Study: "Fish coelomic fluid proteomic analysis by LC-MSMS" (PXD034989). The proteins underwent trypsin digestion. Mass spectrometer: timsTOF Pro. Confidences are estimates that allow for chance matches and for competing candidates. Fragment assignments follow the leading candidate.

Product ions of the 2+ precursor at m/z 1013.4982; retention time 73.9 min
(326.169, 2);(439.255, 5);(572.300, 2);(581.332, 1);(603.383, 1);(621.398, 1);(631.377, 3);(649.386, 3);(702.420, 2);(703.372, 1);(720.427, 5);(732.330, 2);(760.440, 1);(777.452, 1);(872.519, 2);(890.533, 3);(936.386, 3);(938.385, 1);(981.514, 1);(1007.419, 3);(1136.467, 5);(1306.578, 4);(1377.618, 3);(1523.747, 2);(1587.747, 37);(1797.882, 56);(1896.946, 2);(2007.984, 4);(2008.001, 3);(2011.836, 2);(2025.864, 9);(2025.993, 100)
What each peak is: 572.300 y6 | 732.330 y7 | 936.386 y9 | 1007.419 y10 | 1136.467 y11 | 1306.578 y13 | 1377.618 y14 | 1587.747 y16 | 1797.882 y18 | 1896.946 y19 | 326.169 b3 | 439.255 b4 | 649.386 b6 | 720.427 b7 | 777.452 b8 | 890.533 b9 | 1523.747 y16-CH4SO | 631.377 b6-H2O | 702.420 b7-H2O | 872.519 b9-H2O | 621.398 a6 | 2025.993 prec
Proposed sequence: EVPLPIAGIEAGM[Oxidation]C[Carbamidomethyl]GPDGVK
Chance of being right: 99%
PTMs: oxidation on M13 and carbamidomethylation on C14
Molecular formula: C87H144N22O29S2
Error: -4.6 ppm
Explained intensity: 91%
Observed mass: 2024.982 Da